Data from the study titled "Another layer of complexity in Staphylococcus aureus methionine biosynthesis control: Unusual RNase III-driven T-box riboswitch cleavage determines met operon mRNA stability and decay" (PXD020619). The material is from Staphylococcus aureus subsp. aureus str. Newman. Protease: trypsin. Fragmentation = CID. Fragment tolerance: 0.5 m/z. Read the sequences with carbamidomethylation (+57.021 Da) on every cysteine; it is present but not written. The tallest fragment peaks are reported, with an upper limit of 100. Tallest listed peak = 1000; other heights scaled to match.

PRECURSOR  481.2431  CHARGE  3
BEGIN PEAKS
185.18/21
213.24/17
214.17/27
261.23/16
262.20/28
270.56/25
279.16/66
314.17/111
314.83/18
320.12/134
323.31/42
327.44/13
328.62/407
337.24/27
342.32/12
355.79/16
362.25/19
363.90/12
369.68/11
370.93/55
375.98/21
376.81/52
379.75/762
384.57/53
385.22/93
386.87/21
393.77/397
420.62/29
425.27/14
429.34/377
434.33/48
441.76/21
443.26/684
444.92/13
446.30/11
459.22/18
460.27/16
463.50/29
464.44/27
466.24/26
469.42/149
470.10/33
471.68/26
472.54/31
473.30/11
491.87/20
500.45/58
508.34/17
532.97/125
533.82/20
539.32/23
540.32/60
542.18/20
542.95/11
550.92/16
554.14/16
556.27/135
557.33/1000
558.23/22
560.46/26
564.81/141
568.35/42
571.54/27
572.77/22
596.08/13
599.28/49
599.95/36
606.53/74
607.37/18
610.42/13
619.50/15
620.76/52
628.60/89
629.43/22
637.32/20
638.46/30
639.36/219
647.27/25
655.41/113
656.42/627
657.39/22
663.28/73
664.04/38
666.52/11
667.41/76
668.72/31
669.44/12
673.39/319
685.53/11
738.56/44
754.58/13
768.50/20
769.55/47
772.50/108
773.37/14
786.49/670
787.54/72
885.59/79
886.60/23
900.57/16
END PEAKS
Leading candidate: FGHMSLIVNEER[Label:13C(6)15N(4)], confident
Formula: C56[13C]6H98N14[15N]4O19S | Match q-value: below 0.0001 | Organism: Staphylococcus aureus | Measured neutral mass: 1440.707 Da | Order not fixed by the main ion series: F1-L6
Fragment matches:
185.18	y1
314.17	y2
443.26	y3
557.33	y4
656.42	y5
769.55	y6
673.39	b6
337.24	b6++
786.49	b7
393.77	b7++
885.59	b8
500.45	b9++
564.81	b10++
539.32	y4-H2O
540.32	y4-NH3
655.41	b6-H2O
556.27	b10-H2O++ or b10-NH3++
558.23	y4 isotope
657.39	y5 isotope
787.54	b7 isotope
886.60	b8 isotope